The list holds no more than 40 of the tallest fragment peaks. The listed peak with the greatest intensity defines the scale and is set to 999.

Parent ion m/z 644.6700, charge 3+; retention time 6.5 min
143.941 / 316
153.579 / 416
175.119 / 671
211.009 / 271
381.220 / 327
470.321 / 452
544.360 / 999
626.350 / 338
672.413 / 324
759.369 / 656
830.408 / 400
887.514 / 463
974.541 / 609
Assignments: 175.12 y1 | 470.32 y4-NH3 | 544.36 y5 | 672.41 y6 | 759.37 b8 | 830.41 b9 | 887.51 y8 | 974.54 y9
Sequence: KSVQSGGDAQSSQQGLAKR
P(correct): 90%
Mods: none; Chemical formula: C77H134N28O30; Calculated mass: 1930.9821 Da; Explained intensity: 73%; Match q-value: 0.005; Protein's organism: Nitrospira moscoviensis; Residues the ladder does not order: K1-D8, S12-Q13, G15-K18

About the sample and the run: The specimen is from Nitrospira moscoviensis. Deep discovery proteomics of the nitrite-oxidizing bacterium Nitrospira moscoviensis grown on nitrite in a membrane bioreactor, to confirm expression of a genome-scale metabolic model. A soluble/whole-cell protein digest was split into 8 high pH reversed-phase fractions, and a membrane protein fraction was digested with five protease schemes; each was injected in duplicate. Sample conditions: strain: M-1; genome: NZ_CP011801.1; material: cells; medium: NOB mineral salts medium with nitrite; setting: membrane bioreactor, steady state; extract: membrane protein fraction (DDM solubilised). The digestion used trypsin. Acquisition instrument: Q Exactive.